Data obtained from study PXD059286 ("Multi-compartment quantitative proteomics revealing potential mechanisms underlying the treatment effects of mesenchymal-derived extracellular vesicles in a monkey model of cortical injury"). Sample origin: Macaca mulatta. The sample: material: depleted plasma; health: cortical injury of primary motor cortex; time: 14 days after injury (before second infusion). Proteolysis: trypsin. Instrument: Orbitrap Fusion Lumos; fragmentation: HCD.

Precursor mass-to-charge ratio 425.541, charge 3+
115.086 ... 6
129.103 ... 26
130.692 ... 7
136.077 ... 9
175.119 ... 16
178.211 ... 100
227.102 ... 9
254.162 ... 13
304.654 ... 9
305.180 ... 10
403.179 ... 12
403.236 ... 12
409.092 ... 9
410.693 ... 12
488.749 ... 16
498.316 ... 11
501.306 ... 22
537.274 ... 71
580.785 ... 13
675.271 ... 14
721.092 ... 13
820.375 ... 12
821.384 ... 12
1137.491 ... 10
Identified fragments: {"y1": 175.119, "y6": 820.375, "y6++": 410.693, "y7++": 488.749, "y8++": 537.274, "y9++": 580.785, "imm Y": 136.077, "y6 iso1": 821.384}
Proposed sequence: GGSPRPPC(cam)QYR
Posterior probability: 99%
Modified residues: carbamidomethylation on C8
Formula: C53H83N19O16S
Monoisotopic mass: 1273.5986 Da
Matched intensity: 36%
Cleavages seen: 5 of 10
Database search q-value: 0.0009
Precursor neutral mass: 1273.601 Da
Order not fixed by the main ion series: P6-Y10